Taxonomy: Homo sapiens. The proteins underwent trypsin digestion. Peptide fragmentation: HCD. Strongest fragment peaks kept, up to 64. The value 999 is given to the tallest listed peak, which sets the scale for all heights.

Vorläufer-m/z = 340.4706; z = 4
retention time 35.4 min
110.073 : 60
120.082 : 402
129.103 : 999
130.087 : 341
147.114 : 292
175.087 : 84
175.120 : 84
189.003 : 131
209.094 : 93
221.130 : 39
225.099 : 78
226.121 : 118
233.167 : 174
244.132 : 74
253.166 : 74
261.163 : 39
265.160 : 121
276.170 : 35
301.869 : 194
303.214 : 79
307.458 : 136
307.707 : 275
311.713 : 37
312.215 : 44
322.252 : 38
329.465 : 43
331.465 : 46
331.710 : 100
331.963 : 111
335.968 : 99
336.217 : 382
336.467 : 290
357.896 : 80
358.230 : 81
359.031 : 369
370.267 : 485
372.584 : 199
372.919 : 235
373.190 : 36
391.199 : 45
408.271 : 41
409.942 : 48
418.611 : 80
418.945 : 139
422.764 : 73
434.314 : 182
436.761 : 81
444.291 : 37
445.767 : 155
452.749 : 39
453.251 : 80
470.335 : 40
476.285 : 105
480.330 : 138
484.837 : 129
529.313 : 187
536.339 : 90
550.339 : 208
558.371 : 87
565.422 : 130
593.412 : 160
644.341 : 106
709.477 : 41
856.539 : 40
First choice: DKFTKLRPLIK (firm, 99%)
Chemical formula: C64H111N17O15; Calculated monoisotopic mass: 1357.8446 Da; Error: +6.4 ppm; Intensity explained: 54%; Cleavages seen: 8 of 10; Species: Homo sapiens; Precursor neutral mass: 1357.853 Da; Order not shown by the fragments: L6-R7, P8-L9
Marked peaks: 129.103 y1-H2O, 370.267 y6 2+, 120.082 imm F, 336.217 precursor-NH3 4+, 130.087 y1-NH3, 147.114 y1, 336.467 precursor-NH3 4+ isotope, 372.919 y9 3+ isotope, 550.339 b9 2+, 372.584 y9 3+, 434.314 y7 2+, 480.330 int. LRPL, 484.837 y8 2+, 226.121 b2-H2O, 335.968 precursor-H2O 4+, 558.371 y9 2+, 436.761 b7-NH3 2+, 244.132 b2, 391.199 b3, 470.335 y4, 311.713 y10 4+, 373.190 b3-H2O